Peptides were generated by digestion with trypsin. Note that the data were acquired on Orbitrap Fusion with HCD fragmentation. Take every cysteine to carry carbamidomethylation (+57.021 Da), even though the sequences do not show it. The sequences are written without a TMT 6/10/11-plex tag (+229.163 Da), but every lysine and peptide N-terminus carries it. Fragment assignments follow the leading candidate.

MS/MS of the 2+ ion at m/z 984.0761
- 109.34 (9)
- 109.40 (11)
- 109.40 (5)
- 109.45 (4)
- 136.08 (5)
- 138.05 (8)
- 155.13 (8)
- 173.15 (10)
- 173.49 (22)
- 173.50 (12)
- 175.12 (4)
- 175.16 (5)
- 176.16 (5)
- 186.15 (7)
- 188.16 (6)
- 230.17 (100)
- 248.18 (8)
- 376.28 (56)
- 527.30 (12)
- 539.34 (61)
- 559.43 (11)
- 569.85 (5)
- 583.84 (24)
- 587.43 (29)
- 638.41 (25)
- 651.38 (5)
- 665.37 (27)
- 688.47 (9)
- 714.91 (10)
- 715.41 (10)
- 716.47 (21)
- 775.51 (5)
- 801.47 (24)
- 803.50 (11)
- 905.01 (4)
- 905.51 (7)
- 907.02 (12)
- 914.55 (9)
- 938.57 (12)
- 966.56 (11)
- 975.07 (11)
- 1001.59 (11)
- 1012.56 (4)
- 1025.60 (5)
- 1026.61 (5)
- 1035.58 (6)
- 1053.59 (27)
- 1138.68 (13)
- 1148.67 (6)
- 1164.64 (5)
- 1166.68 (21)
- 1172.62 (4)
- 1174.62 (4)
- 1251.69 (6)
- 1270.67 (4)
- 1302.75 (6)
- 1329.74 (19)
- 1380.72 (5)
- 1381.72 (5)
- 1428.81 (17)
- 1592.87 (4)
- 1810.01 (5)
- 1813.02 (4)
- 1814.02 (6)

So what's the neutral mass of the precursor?
1966.138 Da, found by subtracting 1.00728 from the m/z and multiplying the difference by 2.

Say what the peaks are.
| m/z | ion |
|---|---|
| 376.28 | y1 +K |
| 539.34 | y2 +Y |
| 638.41 | y3 +V |
| 801.47 | y4 +Y |
| 914.55 | y5 +I |
| 1001.59 | y6 +S |
| 1164.64 | y7 +Y |
| 1380.72 | y9 +ES |
| 587.43 | b1 +K |
| 716.47 | b2 +E |
| 803.50 | b3 +S |
| 966.56 | b4 +Y |
| 1053.59 | b5 +S |
| 527.30 | b5²⁺ |
| 1166.68 | b6 +I |
| 583.84 | b6²⁺ |
| 1329.74 | b7 +Y |
| 665.37 | b7²⁺ |
| 1428.81 | b8 +V |
| 714.91 | b8²⁺ |
| 1035.58 | b5-H2O |
| 1148.67 | b6-H2O |
| 559.43 | a1 |
| 688.47 | a2 |
| 775.51 | a3 |
| 938.57 | a4 |
| 1025.60 | a5 |
| 1138.68 | a6 |
| 975.07 | precursor-H2O²⁺ |
| 136.08 | immonium Y |
| 230.17 | cleaved tag |
| 715.41 | b8²⁺ M+1 |
| 1026.61 | a5 M+1 |
| 1381.72 | y9 M+1 |

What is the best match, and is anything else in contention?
{"KESYSIYVYK": "99%"}

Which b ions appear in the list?
b1, b2, b3, b4, b5, b6, b7 and b8.

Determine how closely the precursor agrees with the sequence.
-0.4 ppm, based on a calculated m/z of 984.0765.